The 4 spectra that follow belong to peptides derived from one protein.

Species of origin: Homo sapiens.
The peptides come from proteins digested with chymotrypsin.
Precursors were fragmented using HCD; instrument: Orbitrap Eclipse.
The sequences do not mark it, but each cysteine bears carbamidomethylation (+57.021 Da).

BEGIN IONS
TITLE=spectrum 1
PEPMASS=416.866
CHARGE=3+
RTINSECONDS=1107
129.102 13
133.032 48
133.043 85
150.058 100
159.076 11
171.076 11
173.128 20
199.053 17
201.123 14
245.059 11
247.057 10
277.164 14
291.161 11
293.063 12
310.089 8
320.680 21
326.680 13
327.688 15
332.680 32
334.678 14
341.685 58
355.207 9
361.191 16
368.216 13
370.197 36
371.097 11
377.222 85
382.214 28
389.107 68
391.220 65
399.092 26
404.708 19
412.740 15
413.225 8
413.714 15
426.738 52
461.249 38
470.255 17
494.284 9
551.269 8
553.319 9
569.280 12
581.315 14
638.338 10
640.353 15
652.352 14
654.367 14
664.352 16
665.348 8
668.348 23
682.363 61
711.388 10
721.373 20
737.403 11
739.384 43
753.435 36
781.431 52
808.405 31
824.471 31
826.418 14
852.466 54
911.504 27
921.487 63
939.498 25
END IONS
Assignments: C(cam) immonium (133.043); y1 (150.058); int AS (159.076); a2 (173.128); b2 (201.123); b5²⁺ (291.161); y2 (310.089); b6-H2O²⁺ (332.680); b6²⁺ (341.685); b7-H2O²⁺ (382.214); b7²⁺ (391.220); b8²⁺ (426.738); b9-H2O²⁺ (461.249); b9²⁺ (470.255); b4 (494.284); a5 (553.319); b5 (581.315); a6 (654.367); b6-H2O (664.352); b6 (682.363); a7 (753.435); b7 (781.431); a8 (824.471); b8 (852.466); a9 (911.504); b9-H2O (921.487); b9 (939.498)
Putative peptide: ISHRSTVASCM (confidence 99%)

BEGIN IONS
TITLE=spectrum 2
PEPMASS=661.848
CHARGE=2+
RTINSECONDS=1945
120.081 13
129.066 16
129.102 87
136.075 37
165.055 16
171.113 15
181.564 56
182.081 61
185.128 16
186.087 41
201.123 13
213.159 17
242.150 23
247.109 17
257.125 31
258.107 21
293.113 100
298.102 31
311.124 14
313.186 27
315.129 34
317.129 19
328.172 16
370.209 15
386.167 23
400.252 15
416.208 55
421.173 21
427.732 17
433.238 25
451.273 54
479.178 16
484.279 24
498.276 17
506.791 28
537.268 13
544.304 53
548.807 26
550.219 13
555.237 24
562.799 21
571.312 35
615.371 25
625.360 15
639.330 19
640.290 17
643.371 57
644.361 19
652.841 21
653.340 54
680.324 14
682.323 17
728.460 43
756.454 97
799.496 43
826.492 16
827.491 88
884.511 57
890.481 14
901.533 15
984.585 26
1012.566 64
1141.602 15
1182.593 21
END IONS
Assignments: int AG (129.066); Y immonium (136.075); y1 (182.081); int LA (185.128); int GQ (186.087); int VL (213.159); int LAG (242.150); int AGQ (257.125); int QE (258.107); y2-H2O (293.113); y2 (311.124); b5-H2O²⁺ (313.186); int GQE (315.129); int LAGQ (370.209); int AGQE (386.167); b3 (416.208); y3-H2O (421.173); y4-NH3 (479.178); b9-NH3²⁺ (498.276); b9²⁺ (506.791); b4 (544.304); y5-NH3 (550.219); b10-NH3²⁺ (562.799); b10²⁺ (571.312); a5 (615.371); b5-H2O (625.360); b5 (643.371); precursor-H2O²⁺ (652.841); precursor-NH3²⁺ (653.340); y6 (680.324); a6 (728.460); b6 (756.454); a7 (799.496); b7 (827.491); b8 (884.511); b9 (1012.566)
Putative peptide: RCVKVLAGQEY (confidence 99%)

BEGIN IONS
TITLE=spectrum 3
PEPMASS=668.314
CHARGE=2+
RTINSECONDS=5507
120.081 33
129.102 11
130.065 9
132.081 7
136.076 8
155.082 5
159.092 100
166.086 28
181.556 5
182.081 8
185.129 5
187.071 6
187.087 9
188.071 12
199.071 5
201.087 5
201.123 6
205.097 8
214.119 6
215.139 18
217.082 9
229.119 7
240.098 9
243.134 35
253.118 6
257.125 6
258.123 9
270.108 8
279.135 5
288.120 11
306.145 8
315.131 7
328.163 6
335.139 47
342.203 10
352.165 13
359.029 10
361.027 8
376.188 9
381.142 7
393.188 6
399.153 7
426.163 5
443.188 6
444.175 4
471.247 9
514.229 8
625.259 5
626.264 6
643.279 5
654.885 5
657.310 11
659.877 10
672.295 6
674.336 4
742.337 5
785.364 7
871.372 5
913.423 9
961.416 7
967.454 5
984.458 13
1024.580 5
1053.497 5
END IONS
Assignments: F immonium (120.081); W immonium (159.092); y1 (166.086); int EG (187.071); int EV-CO (201.123); a2 (215.139); int EV (229.119); b2 (243.134); int QQ (257.125); int AW (258.123); int GEQ (315.131); int QQA (328.163); b3 (342.203); y2 (352.165); int GEQQ (443.188); int EGEQ (444.175); b4 (471.247); b6 (657.310); b7 (785.364); b8 (913.423); b9 (984.458)
Putative peptide: IEVEGEQQAWF (confidence 99%)

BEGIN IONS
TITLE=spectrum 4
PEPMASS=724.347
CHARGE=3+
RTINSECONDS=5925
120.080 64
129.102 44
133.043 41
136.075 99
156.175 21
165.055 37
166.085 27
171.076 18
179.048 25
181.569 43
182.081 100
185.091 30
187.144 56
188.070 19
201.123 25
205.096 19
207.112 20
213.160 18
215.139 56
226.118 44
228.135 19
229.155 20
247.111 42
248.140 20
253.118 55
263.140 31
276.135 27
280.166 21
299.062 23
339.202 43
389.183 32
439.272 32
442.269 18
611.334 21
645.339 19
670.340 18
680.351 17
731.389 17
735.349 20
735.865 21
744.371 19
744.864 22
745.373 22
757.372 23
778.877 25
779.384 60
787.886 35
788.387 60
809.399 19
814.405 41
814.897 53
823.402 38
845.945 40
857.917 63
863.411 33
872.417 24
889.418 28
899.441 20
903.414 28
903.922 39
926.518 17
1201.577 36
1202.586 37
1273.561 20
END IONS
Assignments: C(cam) immonium (133.043); Y immonium (136.075); y1 (182.081); a2 (187.144); b2 (215.139); y2 (253.118); b4 (442.269); b13-NH3²⁺ (735.865); b13²⁺ (744.371); b14-H2O²⁺ (778.877); b14²⁺ (787.886); b14²⁺ isotope (788.387); b15-H2O²⁺ (814.405); b15-NH3²⁺ (814.897); b15²⁺ (823.402); b16²⁺ (903.414); b16²⁺ isotope (903.922); b8 (926.518)
Putative peptide: TILNPHIHLM(ox)GDESACIAY (confidence 98%)

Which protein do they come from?
Calcium/calmodulin-dependent protein kinase type II subunit alpha (CAMK2A, Q9UQM7).

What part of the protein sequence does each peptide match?
RCVKVLAGQEY (29-39), IEVEGEQQAWF (161-171), ISHRSTVASCM (271-281), TILNPHIHLMGDESACIAY (413-431).

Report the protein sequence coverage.
The sequence coverage is 52 of 478 residues, equal to 11%.